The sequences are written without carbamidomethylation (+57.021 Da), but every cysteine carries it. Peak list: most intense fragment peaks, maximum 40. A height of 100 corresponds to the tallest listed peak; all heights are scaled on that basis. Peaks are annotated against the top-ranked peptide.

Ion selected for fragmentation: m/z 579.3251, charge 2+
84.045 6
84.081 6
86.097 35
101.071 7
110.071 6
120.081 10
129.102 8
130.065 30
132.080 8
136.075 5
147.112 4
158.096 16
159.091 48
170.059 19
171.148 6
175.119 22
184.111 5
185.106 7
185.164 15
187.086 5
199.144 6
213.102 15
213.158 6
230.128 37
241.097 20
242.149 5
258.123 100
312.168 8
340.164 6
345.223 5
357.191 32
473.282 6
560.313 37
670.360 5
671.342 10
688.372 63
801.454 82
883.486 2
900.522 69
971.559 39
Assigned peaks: 175.12 is y1, 345.22 is y3, 473.28 is y4, 560.31 is y5, 688.37 is y6, 801.45 is y7, 900.52 is y8, 971.56 is y9, 258.12 is b2, 357.19 is b3, 670.36 is y6-H2O, 671.34 is y6-NH3, 230.13 is a2, 185.16 is internal VI-CO, 213.16 is internal VI, 242.15 is internal IQ, 84.05 is immonium Q-NH3, 86.10 is immonium L/I, 101.07 is immonium Q, 159.09 is immonium W
Interpretation: WAVIQSQAVR
Reliability: 0.99
Close rivals: none in contention
PTMs: none | Chemical formula: C52H84N16O14 | Calculated mass: 1156.6353 Da | Precursor mass error: +0.3 ppm | Explained intensity: 76% | Protein: Mitotic interactor and substrate of PLK1 (Misp, Q9D279) | Protein's organism: Mus musculus | Measured neutral mass: 1156.636 Da

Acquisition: The biological source of the sample is Mus musculus. Sample details: strain: Pkd1 flox/flox; Pax8rtTA; TetOCre; material: primary kidney cell culture; extract: anti-Anks3 immunoprecipitate, 75 kDa gel band. The digestion used trypsin. Source instrument: Q Exactive Plus.